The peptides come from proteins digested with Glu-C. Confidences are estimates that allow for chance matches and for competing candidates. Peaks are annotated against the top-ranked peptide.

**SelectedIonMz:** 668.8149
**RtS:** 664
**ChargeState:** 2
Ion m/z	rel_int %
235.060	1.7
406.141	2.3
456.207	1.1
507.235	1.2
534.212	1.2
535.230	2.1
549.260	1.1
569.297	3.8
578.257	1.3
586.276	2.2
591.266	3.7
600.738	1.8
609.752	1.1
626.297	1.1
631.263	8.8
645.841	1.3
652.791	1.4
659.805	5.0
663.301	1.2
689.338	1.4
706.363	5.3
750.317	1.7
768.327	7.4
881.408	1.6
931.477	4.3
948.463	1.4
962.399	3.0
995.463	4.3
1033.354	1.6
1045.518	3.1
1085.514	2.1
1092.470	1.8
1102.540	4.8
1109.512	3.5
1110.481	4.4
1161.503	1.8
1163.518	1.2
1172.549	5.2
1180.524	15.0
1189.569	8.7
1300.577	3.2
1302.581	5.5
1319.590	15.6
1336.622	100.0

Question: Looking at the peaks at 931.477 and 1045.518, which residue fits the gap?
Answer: Delta = 114.041; match: asparagine (N) (residue mass 114.043).

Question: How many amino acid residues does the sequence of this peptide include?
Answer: Residues: 13.

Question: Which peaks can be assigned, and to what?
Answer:
m/z 534.21: y5
m/z 631.26: y6
m/z 768.33: y7
m/z 881.41: y8
m/z 995.46: y9
m/z 1109.51: y10
m/z 1180.52: y11
m/z 569.30: b6
m/z 706.36: b7
m/z 931.48: b9
m/z 1045.52: b10
m/z 1102.54: b11
m/z 1189.57: b12
m/z 750.32: y7-H2O
m/z 1092.47: y10-NH3
m/z 1163.52: y11-NH3
m/z 689.34: b7-NH3
m/z 1085.51: b11-NH3
m/z 1172.55: b12-NH3
m/z 586.28: b12-H2O^2
m/z 659.81: precursor-H2O^2
m/z 1336.62: precursor

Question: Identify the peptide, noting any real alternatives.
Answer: GVANNIHPQNGSE
How sure: 99%

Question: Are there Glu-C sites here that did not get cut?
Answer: The peptide contains none.

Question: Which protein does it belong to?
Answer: Small ribosomal subunit protein mS31 (mrps-31, Q09261), residues 49 to 61.